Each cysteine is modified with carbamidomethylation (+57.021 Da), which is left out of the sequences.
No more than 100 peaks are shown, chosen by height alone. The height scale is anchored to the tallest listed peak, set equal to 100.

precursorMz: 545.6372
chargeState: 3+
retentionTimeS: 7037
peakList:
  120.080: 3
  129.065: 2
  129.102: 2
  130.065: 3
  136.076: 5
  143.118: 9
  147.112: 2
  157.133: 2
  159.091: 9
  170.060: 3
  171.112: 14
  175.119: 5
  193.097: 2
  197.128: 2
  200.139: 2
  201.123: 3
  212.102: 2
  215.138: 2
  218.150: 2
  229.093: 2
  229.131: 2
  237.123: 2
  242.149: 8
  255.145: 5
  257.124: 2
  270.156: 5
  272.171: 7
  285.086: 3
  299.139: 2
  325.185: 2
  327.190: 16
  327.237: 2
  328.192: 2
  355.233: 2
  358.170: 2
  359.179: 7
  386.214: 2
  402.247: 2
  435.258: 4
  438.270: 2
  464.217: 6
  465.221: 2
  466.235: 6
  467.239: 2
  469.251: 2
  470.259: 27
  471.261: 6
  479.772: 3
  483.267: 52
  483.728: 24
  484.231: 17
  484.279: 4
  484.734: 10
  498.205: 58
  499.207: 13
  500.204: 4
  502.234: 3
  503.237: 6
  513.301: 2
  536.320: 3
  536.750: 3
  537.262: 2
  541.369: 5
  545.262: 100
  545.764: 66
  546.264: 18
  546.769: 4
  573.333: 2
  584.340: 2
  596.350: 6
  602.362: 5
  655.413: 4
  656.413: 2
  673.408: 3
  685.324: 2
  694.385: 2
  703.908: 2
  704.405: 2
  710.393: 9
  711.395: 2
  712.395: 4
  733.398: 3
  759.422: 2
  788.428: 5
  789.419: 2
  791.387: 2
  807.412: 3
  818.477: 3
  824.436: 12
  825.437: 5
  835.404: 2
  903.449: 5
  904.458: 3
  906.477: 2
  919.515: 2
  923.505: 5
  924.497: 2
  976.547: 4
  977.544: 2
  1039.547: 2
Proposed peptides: {"VAALTGAQVNNLPNPR": 0.99}
Chemical formula: C70H119N23O22; Theoretical neutral mass: 1633.8900 Da; Matched intensity: 24%; Backbone bonds with an ion: 13 of 15; Precursor neutral mass: 1633.890 Da
Fragment ions: a2 at 143.118; b2 at 171.112; y1 at 175.119; b3 at 242.149; y2-NH3 at 255.145; int. GAQ at 257.124; y2 at 272.171; int. NLP at 325.185; a4 at 327.237; b4 at 355.233; int. TGAQ at 358.170; y3 at 386.214; b5-H2O at 438.270; y4 at 483.267; b6 at 513.301; b7 at 584.340; y5 at 596.350; b8-H2O at 694.385; y6 at 710.393; y6 isotope at 711.395; b8 at 712.395; y7-NH3 at 807.412; y7 at 824.436; y7 isotope at 825.437; y8-NH3 at 906.477; y8 at 923.505; b11 at 1039.547

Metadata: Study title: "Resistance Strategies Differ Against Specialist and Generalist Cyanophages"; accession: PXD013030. Sample details: organism: Synechococcus; treatment: cyanophage infection. The digest was prepared with trypsin. Measured on Q Exactive (HCD).